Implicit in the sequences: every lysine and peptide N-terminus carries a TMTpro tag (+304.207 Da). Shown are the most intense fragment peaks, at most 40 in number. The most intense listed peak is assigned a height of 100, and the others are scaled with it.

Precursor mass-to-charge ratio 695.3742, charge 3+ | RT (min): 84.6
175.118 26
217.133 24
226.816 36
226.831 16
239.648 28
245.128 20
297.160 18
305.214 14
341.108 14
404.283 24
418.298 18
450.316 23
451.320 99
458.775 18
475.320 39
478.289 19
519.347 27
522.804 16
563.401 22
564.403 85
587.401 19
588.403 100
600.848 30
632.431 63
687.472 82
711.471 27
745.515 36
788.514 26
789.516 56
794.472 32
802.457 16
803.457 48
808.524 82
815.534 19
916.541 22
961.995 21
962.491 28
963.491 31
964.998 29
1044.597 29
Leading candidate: LTLLQTWSEDDFRR, 99%
PTMs: only the fixed ones
Precursor error: -0.7 ppm
Order not fixed by the main ion series: Q5-D10, F12-R13
Annotated peaks: 632.431 b3, 745.515 b4, 239.648 y3^2, 519.347 b2, 175.118 y1, 478.289 y3, 297.160 y4^2, 418.298 b1, 305.214 intact tag

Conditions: Digestion protease: trypsin. The spectra were recorded on Orbitrap Fusion Lumos.